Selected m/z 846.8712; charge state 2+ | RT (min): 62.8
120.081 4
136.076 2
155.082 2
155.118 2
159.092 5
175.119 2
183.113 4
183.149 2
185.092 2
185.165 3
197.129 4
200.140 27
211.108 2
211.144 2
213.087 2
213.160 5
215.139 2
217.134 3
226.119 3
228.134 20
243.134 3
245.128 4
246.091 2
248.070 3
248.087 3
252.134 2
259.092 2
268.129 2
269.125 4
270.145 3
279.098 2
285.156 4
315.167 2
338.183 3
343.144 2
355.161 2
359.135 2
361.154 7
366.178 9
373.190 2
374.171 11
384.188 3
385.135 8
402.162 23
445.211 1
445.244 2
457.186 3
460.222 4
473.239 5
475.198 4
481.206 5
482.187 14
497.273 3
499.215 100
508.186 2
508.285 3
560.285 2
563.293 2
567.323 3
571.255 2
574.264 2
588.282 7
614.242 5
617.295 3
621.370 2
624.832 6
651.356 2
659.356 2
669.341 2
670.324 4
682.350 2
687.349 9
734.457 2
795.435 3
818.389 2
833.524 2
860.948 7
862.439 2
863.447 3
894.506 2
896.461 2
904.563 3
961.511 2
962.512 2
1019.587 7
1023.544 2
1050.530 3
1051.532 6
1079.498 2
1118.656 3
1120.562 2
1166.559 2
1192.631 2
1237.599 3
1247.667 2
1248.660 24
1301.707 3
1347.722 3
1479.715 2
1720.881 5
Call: NISC[+57.0215]LVMNFDPPGND, 99%
Modifications: carbamidomethylation on C4
Mass error: -0.3 ppm
Share of listed intensity explained: 60%
Bond coverage: 10 of 14
From protein: Slr1861 protein (slr1861, P73611)
Taxon: Synechocystis sp.
Neutral mass: 1691.728 Da
Assigned peaks: 120.081 [Imm-F]; 155.082 [int(PG)]; 185.092 [int(DP-CO)]; 185.165 [int(LV-CO)]; 200.140 [a2]; 211.108 [b2-NH3]; 213.087 [int(DP)]; 213.160 [int(LV)]; 228.134 [b2]; 246.091 [int(MN)]; 248.070 [int(SC[+57.0215])]; 248.087 [y2]; 252.134 [int(PPG)]; 269.125 [int(PGN)]; 315.167 [b3]; 343.144 [int(ISC[+57.0215]-H2O)]; 361.154 [int(ISC[+57.0215])]; 366.178 [int(PPGN)]; 373.190 [int(C[+57.0215]LV)]; 385.135 [y4-NH3]; 402.162 [y4]; 457.186 [b4-H2O]; 460.222 [int(SC[+57.0215]LV)]; 475.198 [b4]; 481.206 [y5-H2O]; 482.187 [y5-NH3]; 499.215 [y5]; 508.186 [int(MNFD)]; 560.285 [a5]; 571.255 [b5-NH3]; 588.282 [b5]; 614.242 [y6]; 659.356 [a6]; 669.341 [b6-H2O]; 670.324 [b6-NH3]; 687.349 [b6]; 818.389 [b7]; 1079.498 [b9]

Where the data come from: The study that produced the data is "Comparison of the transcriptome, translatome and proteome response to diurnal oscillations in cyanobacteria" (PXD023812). The sample under study is from Synechocystis sp. PCC 6803 substr. GT-I. Conditions of this sample: strain: PCC 6803 substrain GT-I; material: cells; medium: BG-11; setting: turbidostat photobioreactor, artificial day-night light regime, 7% CO2. The digest was prepared with trypsin. Instrument: Q Exactive HF, HCD.